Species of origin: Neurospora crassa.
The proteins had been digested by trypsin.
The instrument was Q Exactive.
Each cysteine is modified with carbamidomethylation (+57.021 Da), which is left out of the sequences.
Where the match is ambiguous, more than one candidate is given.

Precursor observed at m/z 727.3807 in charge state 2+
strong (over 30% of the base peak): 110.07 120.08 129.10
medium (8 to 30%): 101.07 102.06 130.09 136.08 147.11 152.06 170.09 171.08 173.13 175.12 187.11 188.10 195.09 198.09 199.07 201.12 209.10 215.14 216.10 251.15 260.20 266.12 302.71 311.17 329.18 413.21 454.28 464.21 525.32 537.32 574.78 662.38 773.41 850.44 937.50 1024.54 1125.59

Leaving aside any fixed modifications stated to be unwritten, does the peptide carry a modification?
Modifications to report: none.

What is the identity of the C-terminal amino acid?
Lysine, symbol K.

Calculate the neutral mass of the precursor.
By the relation M = (m/z − 1.00728) × 2, M is 1452.747 Da.

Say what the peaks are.
147.11 [y1 +K], 260.20 [y2 +L], 454.28 [y4 +GH], 525.32 [y5 +A], 662.38 [y6 +H], 937.50 [y8 +FQ], 1024.54 [y9 +S], 1125.59 [y10 +T], 216.10 [b2 +QS], 329.18 [b3 +L], 129.10 [y1-H2O], 130.09 [y1-NH3], 773.41 [y7-NH3], 198.09 [b2-H2O], 199.07 [b2-NH3], 311.17 [b3-H2O], 413.21 [b4-NH3], 101.07 [a1], 188.10 [a2], 173.13 [int. SL-CO], 195.09 [int. GH], 201.12 [int. SL], 209.10 [int. HA], 215.14 [int. LT], 251.15 [int. HL], 266.12 [int. QH], 464.21 [int. TSFQ], 110.07 [immonium H], 120.08 [immonium F]

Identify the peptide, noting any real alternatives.
QSLTSFQHAGHLK
Certainty: 0.99

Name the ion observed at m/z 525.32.
The ion y5 gives the peak at m/z 525.32; it corresponds to the last 5 residues (AGHLK), charge 1+.

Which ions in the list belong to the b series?
b2 and b3.

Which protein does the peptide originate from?
NADP-specific glutamate dehydrogenase (gdh, P00369), residues 279 to 291.